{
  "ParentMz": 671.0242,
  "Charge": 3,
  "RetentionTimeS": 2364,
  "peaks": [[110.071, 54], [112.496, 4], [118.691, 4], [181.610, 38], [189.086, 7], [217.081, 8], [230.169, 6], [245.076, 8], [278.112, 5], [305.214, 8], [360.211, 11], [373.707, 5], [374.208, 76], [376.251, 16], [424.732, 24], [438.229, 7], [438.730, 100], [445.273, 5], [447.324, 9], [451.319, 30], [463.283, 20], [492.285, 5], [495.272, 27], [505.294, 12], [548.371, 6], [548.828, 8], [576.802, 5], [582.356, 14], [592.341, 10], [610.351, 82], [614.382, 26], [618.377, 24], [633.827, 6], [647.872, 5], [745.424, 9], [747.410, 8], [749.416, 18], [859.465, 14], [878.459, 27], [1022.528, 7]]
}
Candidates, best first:
1) [+304.2071]-ASFHELYNMYK[+304.2071] (confident, 99%)
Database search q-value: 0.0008
Species: Homo sapiens
Neutral mass: 2010.051 Da
Residues whose order the peaks leave open: none
Assignments:
- imm(H), 110.071
- int YN, 278.112
- cleaved tag, 305.214
- b(4)²⁺, 374.208
- b(1), 376.251
- b(5)²⁺, 438.730
- b(2)-H2O, 445.273
- y(1), 451.319
- b(2), 463.283
- b(6)²⁺, 495.272
- b(7)²⁺, 576.802
- a(3), 582.356
- b(3)-H2O, 592.341
- b(3), 610.351
- y(2), 614.382
- b(8)²⁺, 633.827
- y(3), 745.424
- b(4), 747.410
- y(4), 859.465
- y(5), 1022.528

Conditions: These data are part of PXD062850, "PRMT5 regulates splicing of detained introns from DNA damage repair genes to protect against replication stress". Biological source: Homo sapiens. Sample details: material: Merkel cell carcinoma cells. Cleaved with trypsin. The fragmentation method was HCD, and the measurements were made on Orbitrap Eclipse.